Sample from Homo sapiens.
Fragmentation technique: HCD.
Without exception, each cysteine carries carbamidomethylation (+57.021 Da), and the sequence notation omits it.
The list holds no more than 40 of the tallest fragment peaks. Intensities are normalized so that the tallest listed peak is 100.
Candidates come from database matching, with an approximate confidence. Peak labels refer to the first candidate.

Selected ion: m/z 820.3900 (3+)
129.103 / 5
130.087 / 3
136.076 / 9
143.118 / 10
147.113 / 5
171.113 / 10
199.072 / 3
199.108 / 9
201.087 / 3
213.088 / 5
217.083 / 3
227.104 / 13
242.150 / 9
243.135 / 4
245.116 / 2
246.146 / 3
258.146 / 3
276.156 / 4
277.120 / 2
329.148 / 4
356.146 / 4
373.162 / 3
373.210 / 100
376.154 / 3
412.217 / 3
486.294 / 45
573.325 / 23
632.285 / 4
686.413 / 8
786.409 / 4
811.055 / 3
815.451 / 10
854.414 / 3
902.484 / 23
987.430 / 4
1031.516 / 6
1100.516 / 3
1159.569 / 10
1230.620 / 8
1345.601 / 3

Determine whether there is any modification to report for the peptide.
No, nothing to report.

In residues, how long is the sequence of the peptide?
A total of 24 residues.

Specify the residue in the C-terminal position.
K = lysine.

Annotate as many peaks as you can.
* 129.103 = y1-H2O
* 130.087 = y1-NH3
* 143.118 = a2
* 147.113 = y1
* 171.113 = b2
* 199.072 = internal TD-H2O
* 199.108 = internal PE-CO
* 201.087 = internal EA
* 217.083 = internal TD
* 227.104 = internal PE
* 242.150 = b3
* 243.135 = internal EL
* 258.146 = y2-H2O
* 276.156 = y2
* 329.148 = internal EAGA
* 356.146 = internal PEE
* 373.210 = y3
* 486.294 = y4
* 573.325 = y5
* 632.285 = b7
* 686.413 = y6
* 815.451 = y7
* 902.484 = y8
* 987.430 = b10
* 1031.516 = y9
* 1100.516 = b11
* 1230.620 = y12

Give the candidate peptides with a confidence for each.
{"AVATDSSPEELEAGAESELSLPEK": "90%"}

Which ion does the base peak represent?
The identity of the m/z 373.210 peak is y3: the last 3 residues (PEK), charge 1+.

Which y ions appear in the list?
y1, y2, y3, y4, y5, y6, y7, y8, y9 and y12.

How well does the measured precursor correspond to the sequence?
Since the calculated m/z is 820.3939, the error works out to -4.8 ppm.

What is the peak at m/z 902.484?
You are looking at y8 at m/z 902.484, which corresponds to the last 8 residues (SELSLPEK), charge 1+.